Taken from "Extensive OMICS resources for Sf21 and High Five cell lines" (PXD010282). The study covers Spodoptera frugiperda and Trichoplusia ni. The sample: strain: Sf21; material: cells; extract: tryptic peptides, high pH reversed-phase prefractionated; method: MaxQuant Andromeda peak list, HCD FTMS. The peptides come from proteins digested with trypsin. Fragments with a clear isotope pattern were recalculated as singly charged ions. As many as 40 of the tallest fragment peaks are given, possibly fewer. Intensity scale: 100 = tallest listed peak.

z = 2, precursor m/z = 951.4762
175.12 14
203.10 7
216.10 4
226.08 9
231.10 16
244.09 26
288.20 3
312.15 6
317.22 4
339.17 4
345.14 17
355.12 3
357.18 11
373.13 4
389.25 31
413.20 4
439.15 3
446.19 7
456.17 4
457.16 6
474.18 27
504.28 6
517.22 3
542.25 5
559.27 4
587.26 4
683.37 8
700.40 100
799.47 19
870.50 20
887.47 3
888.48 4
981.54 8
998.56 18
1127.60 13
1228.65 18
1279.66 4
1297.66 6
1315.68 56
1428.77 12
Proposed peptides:
* TENEISTEQAVPVDTLR, 99%
Mods: none
Formula: C79H132N22O32
Monoisotopic mass: 1900.9378 Da
Precursor mass error: +0.0 ppm
Backbone bonds with an ion: 14 of 16
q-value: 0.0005
From protein: Cytochrome b-c1 complex subunit Rieske, mitochondrial (LOC118273531, A0A650AV40)
Position in protein: 177-193
Protein's organism: Spodoptera frugiperda
Neutral mass: 1900.938 Da
Order not fixed by the main ion series: T1-E2, P12-V13
What each peak is: 700.40 = y6; 1315.68 = y12; 389.25 = y3; 474.18 = b4; 244.09 = int EN; 870.50 = y8; 799.47 = y7; 1228.65 = y11; 998.56 = y9; 345.14 = b3; 231.10 = b2; 175.12 = y1; 1127.60 = y10; 1428.77 = y13; 357.18 = int NEI; 226.08 = int EN-18; 683.37 = y6-17; 981.54 = y9-17; 446.19 = a4; 203.10 = a2; 457.16 = b4-17; 504.28 = y4; 1297.66 = y12-18; 312.15 = int PVD; 216.10 = int EN-28; 339.17 = int NEI-18; 587.26 = b5; 413.20 = int PVDT; 559.27 = a5; 373.13 = int ENE; 456.17 = b4-18; 288.20 = y2; 355.12 = int ENE-18